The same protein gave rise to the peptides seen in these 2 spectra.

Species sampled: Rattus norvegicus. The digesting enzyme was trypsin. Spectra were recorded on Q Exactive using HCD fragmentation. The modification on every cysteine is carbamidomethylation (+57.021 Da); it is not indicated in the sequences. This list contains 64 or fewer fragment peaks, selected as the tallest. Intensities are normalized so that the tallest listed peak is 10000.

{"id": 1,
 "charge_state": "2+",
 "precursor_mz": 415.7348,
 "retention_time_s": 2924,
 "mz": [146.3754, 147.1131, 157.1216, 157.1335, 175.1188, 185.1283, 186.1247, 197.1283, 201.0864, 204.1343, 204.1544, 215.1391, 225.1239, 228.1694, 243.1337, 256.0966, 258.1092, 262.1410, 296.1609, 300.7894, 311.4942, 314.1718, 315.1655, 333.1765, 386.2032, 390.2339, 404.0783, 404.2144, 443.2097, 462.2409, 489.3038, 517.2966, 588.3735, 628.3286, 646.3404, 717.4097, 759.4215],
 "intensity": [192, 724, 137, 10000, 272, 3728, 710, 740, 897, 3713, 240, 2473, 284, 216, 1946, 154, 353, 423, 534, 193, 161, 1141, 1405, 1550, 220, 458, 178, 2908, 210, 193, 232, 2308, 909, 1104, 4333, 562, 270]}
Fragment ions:
147.11 y1
204.13 y2
333.18 y3
404.21 y4
517.30 y5
646.34 y6
759.42 y7
185.13 b2
314.17 b3
186.12 y2-H2O
315.17 y3-H2O
386.20 y4-H2O
628.33 y6-H2O
296.16 b3-H2O
157.13 a2
201.09 int AE
215.14 int LE-CO
225.12 int LE-H2O
243.13 int LE
258.11 int AEG
Best candidate: ALEIAEGK
Match confidence: 99%

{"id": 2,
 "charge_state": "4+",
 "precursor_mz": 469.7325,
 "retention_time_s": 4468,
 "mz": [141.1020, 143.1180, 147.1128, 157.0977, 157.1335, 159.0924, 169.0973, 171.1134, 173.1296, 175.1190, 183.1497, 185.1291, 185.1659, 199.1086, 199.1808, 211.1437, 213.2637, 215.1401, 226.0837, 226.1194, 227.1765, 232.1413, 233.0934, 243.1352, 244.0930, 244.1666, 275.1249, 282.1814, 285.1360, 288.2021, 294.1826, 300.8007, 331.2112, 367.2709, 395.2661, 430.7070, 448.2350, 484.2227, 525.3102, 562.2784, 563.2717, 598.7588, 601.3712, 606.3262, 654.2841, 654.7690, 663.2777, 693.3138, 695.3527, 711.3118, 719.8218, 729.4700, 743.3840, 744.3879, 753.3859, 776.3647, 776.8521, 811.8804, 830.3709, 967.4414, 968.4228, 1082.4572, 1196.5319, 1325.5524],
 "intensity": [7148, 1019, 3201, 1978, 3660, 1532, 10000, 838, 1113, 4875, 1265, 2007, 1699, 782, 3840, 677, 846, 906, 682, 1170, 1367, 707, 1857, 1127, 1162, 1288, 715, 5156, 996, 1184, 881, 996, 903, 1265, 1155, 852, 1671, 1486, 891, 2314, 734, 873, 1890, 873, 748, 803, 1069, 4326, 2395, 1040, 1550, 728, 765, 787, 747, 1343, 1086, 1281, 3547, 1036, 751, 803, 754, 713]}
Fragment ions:
175.12 y1
288.20 y2
448.24 y3
562.28 y4
693.31 y5
830.37 y6
967.44 y7
484.22 y7^2
1082.46 y8
598.76 y9^2
1325.55 y10
663.28 y10^2
719.82 y11^2
776.36 y12^2
811.88 y13^2
430.71 y14^4
157.10 b2
654.77 y10-NH3^2
711.31 y11-NH3^2
282.18 int PAL
395.27 int PALI
Best candidate: GVPALIENDHHMNCIR
Match confidence: 90%

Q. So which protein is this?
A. Glycogen debranching enzyme (Agl, A6HVA9).